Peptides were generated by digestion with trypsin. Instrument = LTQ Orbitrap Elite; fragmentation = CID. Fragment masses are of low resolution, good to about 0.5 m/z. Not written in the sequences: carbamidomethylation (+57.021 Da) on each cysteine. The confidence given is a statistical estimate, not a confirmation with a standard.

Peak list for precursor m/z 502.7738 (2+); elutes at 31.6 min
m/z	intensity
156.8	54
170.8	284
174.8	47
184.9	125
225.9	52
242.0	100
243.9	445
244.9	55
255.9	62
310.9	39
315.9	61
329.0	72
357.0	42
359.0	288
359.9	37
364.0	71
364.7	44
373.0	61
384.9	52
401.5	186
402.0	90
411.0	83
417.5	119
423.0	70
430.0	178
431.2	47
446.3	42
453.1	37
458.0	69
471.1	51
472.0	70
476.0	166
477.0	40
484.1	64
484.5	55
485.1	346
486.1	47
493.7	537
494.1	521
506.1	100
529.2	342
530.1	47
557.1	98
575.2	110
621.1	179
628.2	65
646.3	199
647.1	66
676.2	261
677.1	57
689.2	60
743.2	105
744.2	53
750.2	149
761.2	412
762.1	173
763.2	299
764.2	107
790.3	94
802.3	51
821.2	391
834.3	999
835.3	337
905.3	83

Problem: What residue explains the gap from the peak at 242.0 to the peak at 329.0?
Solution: That is a gap of 87.0, so it matches serine (S) (residue mass 87.0).

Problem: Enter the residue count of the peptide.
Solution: The peptide is 10 residues long.

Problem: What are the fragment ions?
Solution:
- 243.9: y2 +PK
- 359.0: y3 +D
- 430.0: y4 +A
- 529.2: y5 +V
- 676.2: y6 +F
- 763.2: y7 +S
- 834.3: y8 +A
- 417.5: y8²⁺
- 905.3: y9 +A
- 453.1: y9²⁺
- 170.8: b2 +VA
- 242.0: b3 +A
- 329.0: b4 +S
- 476.0: b5 +F
- 575.2: b6 +V
- 646.3: b7 +A
- 761.2: b8 +D
- 225.9: y2-H2O
- 458.0: b5-H2O
- 557.1: b6-H2O
- 628.2: b7-H2O
- 743.2: b8-H2O
- 493.7: precursor-H2O²⁺
- 359.9: y3 iso1
- 431.2: y4 iso1
- 477.0: b5 iso1
- 530.1: y5 iso1
- 677.1: y6 iso1
- 744.2: b8-H2O iso1
- 762.1: b8 iso1
- 764.2: y7 iso1
- 835.3: y8 iso1

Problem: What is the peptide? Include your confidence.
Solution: VAASFVADPK
How sure: 99%

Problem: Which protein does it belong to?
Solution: Sugar ABC transporter substrate-binding protein (ELH90_01580, A0A7M3DPD1, Rhizobium leguminosarum), residues 264 to 273; the same sequence is also encoded elsewhere (other genes: 8).

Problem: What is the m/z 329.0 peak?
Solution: The signal at m/z 329.0 corresponds to b4, namely the first 4 residues (VAAS), charge 1+.

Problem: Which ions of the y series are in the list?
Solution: y2, y3, y4, y5, y6, y7, y8 and y9.